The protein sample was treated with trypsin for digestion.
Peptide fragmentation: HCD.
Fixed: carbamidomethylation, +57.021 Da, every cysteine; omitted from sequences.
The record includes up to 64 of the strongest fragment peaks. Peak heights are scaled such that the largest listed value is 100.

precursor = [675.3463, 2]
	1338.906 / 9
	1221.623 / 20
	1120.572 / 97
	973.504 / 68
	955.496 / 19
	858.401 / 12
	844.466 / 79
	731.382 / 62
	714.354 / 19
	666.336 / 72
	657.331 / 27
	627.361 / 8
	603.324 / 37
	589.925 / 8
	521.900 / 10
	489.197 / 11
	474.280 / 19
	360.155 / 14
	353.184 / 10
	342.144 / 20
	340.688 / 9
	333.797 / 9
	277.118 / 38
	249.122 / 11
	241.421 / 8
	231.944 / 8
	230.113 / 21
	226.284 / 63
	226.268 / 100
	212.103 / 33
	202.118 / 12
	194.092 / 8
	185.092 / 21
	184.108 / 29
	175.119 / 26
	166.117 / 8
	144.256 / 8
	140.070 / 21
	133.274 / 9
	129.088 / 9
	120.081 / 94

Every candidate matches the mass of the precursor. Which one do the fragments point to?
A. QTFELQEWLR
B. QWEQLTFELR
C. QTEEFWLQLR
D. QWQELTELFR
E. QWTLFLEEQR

QTFELQEWLR (A).

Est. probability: 99%
Annotated peaks: 175.119 = y1 +R, 474.280 = y3 +WL, 603.324 = y4 +E, 731.382 = y5 +Q, 844.466 = y6 +L, 973.504 = y7 +E, 1120.572 = y8 +F, 1221.623 = y9 +T, 230.113 = b2 +QT, 714.354 = y5-NH3, 955.496 = y7-H2O, 212.103 = b2-H2O, 360.155 = b3-NH3, 489.197 = b4-NH3, 858.401 = b7-H2O, 202.118 = a2, 666.336 = parent-H2O(2+), 249.122 = internal-TF, 277.118 = internal-FE, 120.081 = imm. F